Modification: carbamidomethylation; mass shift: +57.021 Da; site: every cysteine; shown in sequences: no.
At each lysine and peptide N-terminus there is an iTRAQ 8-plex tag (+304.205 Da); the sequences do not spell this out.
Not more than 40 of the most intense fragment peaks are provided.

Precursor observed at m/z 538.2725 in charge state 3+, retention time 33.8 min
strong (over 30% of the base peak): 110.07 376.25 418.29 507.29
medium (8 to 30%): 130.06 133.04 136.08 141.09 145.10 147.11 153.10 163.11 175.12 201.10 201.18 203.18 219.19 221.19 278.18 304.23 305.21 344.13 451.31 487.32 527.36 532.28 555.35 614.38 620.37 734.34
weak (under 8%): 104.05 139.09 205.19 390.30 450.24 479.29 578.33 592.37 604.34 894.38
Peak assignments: 175.12 = y1 | 532.28 = y5 | 734.34 = y7 | 894.38 = y8 | 376.25 = b1 | 507.29 = b2 | 620.37 = b3 | 479.29 = a2 | 592.37 = a3 | 104.05 = immonium M | 133.04 = immonium C(cam) | 305.21 = intact tag
Putative peptide: AMLVCSDAATNR
Estimated probability: 0.99
Elemental formula: C58[13C]7H113N20[15N]O22S2 | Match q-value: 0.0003 | Order not shown by the fragments: S6-D7, A8-N11

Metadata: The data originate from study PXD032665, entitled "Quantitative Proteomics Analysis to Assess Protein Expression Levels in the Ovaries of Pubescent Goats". The specimen is from Capra hircus. Sample details: strain: Anhui white goat; material: ovary; itraq mix: prepubertal and pubertal ovaries. The proteins underwent trypsin digestion. Mass spectrometer: Q Exactive HF.